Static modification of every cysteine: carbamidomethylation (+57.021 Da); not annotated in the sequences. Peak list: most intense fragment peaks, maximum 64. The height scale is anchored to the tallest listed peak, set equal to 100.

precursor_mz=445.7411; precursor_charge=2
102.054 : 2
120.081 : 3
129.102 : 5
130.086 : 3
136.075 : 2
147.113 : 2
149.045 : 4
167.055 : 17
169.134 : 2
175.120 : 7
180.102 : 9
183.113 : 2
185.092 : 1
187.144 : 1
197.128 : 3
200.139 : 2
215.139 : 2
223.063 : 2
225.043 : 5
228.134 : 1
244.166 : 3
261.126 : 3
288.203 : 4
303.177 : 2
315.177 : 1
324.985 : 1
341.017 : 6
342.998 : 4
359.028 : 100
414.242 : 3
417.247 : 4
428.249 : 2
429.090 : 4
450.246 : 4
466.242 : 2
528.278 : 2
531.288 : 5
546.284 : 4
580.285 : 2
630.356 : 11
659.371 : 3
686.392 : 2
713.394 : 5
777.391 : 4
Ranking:
#1 IM[Oxidation]VNIER | fairly high, 90%
Modified residues: oxidation on M2
Calculated mass: 889.4691 Da
Share of listed intensity explained: 17%
Bonds covered: 5 of 6
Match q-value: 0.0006
Protein match: Dynein, axonemal, heavy chain 3, isoform D (Dnah3, Q9VZ77)
Protein positions: 2969-2975
Measured neutral mass: 889.468 Da
Order not fixed by the main ion series: I5-E6
Explained peaks:
- y1, 175.120
- y3, 417.247
- y4, 531.288
- y5, 630.356
- y6, 777.391
- b2, 261.126
- y6-CH4SO, 713.394
- b2-CH4SO, 197.128
- imm. E, 102.054

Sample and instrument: The sample was sourced from Drosophila melanogaster. Recorded for this sample: strain: w1118; material: sperm from seminal vesicles; time: 7 days old; medium: cornmeal medium. Cleaved with trypsin. Mass spectrometer: Q Exactive.